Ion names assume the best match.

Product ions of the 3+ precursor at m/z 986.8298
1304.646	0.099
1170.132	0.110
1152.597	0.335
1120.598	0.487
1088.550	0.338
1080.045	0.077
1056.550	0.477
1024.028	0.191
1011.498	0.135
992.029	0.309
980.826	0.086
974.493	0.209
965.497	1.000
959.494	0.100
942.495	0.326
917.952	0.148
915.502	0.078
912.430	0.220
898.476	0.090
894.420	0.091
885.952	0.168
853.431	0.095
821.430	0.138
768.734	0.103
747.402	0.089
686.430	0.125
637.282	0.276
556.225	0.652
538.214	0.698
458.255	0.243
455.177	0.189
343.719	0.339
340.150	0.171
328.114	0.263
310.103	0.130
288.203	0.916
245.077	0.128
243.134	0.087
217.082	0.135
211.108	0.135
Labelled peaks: b2 at 211.108, int(DT) at 217.082, int(LE) at 243.134, int(ED) at 245.077, y2 at 288.203, b3 at 340.150, y5(2+) at 343.719, b4 at 455.177, y8(2+) at 458.255, b5-18 at 538.214, b5 at 556.225, b6-18 at 637.282, y5 at 686.430, y15-64(2+) at 821.430, y15(2+) at 853.431, y16-64(2+) at 885.952, b8-18 at 894.420, y8-17 at 898.476, b8 at 912.430, y8 at 915.502, y16(2+) at 917.952, y17-64(2+) at 942.495, y17-18(2+) at 965.497, y17(2+) at 974.493, precursor-18(3+) at 980.826, y18-64(2+) at 992.029, b9 at 1011.498, y18(2+) at 1024.028, y19-64(2+) at 1056.550, y19-17(2+) at 1080.045, y19(2+) at 1088.550, y20-64(2+) at 1120.598, y20(2+) at 1152.597
Ranked matches: {"(-17.03)-QVEDTVKEVLEQM(+15.99)ATTLEGGDRIEIR": 0.99}
Precursor error: +0.8 ppm | Matched intensity: 91% | Cleavages seen: 13 of 25 | From protein: Integration host factor subunit beta (ihfB, B6EIY1) | Taxon: Aliivibrio salmonicida | Precursor neutral mass: 2957.468 Da | Stretches of unproven order: Q1-V2, Q12-E18, G19-D21, R22-E24, I25-R26

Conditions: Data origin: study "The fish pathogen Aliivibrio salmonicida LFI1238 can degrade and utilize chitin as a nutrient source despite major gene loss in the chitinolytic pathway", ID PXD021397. Organism(s): Aliivibrio salmonicida LFI1238. Sample details: strain: LFI1238; medium: minimal medium with 1% beta-chitin as sole carbon source; time: mid-exponential phase. Protease: trypsin. The instrument was Q Exactive, and the fragmentation method was HCD.